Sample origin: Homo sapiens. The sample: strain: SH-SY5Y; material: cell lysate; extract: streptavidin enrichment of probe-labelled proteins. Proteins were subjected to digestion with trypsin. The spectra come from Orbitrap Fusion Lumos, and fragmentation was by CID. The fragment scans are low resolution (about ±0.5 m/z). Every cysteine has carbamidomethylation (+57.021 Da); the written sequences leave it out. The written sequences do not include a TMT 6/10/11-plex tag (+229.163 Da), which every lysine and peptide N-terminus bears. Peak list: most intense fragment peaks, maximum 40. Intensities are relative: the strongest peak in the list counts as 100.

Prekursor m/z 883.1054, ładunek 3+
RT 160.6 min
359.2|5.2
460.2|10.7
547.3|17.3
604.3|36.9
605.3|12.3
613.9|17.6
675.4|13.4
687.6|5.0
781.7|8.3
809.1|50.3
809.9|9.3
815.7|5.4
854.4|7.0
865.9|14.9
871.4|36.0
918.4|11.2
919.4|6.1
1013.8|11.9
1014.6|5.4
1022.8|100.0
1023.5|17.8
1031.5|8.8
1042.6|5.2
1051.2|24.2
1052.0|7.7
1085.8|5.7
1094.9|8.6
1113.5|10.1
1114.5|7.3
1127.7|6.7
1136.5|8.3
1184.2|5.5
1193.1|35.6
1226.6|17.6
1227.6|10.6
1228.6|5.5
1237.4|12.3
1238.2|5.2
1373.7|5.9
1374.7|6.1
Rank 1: AFEYNMQIFNELDQAGSTLAR (near certain, 99%)
Mods: only the fixed ones
Monoisotopic mass: 2646.2951 Da
Share of listed intensity explained: 71%
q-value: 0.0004
From protein: Heme oxygenase 2 (HMOX2, P30519)
Neutral mass: 2646.294 Da
Annotation:
359.2|5.2 (y3)
460.2|10.7 (y4)
547.3|17.3 (y5)
604.3|36.9 (y6)
605.3|12.3 (y6 isotope)
613.9|17.6 (b8^2+)
675.4|13.4 (y7)
687.6|5.0 (n/a)
781.7|8.3 (n/a)
809.1|50.3 (b11^2+)
809.9|9.3 (n/a)
815.7|5.4 (n/a)
854.4|7.0 (b5)
865.9|14.9 (b12^2+)
871.4|36.0 (n/a)
918.4|11.2 (y9)
919.4|6.1 (y9 isotope)
1013.8|11.9 (b15-H2O^2+)
1014.6|5.4 (n/a)
1022.8|100.0 (b15^2+)
1023.5|17.8 (n/a)
1031.5|8.8 (y10)
1042.6|5.2 (n/a)
1051.2|24.2 (b16^2+)
1052.0|7.7 (n/a)
1085.8|5.7 (n/a)
1094.9|8.6 (b17^2+)
1113.5|10.1 (b7)
1114.5|7.3 (b7 isotope)
1127.7|6.7 (n/a)
1136.5|8.3 (n/a)
1184.2|5.5 (n/a)
1193.1|35.6 (n/a)
1226.6|17.6 (b8)
1227.6|10.6 (b8 isotope)
1228.6|5.5 (n/a)
1237.4|12.3 (b20^2+)
1238.2|5.2 (n/a)
1373.7|5.9 (b9)
1374.7|6.1 (b9 isotope)